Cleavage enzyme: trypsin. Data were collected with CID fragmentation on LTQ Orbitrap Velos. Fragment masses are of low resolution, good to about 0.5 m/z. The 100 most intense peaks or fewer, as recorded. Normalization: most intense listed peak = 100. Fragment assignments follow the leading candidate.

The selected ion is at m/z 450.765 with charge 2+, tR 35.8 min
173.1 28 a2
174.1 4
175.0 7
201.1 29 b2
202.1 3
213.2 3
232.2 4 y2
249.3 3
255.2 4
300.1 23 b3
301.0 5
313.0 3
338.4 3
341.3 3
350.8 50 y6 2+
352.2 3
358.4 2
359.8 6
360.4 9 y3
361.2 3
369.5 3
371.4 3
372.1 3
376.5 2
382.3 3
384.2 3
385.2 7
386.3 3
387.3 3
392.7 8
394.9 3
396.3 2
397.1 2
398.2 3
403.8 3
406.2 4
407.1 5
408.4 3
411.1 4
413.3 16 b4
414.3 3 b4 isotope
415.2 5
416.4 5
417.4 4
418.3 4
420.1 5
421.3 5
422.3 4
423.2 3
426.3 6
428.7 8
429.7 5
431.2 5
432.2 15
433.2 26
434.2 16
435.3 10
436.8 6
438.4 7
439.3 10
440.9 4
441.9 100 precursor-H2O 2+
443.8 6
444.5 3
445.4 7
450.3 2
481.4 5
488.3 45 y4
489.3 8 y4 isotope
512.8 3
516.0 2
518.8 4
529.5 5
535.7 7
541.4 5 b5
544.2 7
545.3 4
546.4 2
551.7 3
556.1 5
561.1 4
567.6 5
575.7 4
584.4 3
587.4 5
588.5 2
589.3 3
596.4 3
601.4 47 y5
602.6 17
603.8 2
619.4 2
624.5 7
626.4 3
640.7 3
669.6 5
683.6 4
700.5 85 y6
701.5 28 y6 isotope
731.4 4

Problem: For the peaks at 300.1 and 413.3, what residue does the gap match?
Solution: A difference of 113.2 is observed; it matches leucine or isoleucine (L/I), residue mass 113.1.

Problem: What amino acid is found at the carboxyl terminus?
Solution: Arginine, written R.

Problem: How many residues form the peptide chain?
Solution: Residue count: 8.

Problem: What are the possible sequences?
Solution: SIVIQQGR (99%)

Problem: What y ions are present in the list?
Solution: y2, y3, y4, y5 and y6.

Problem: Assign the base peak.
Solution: The peak at m/z 441.9 belongs to precursor-H2O 2+, i.e. the whole peptide after loss of water.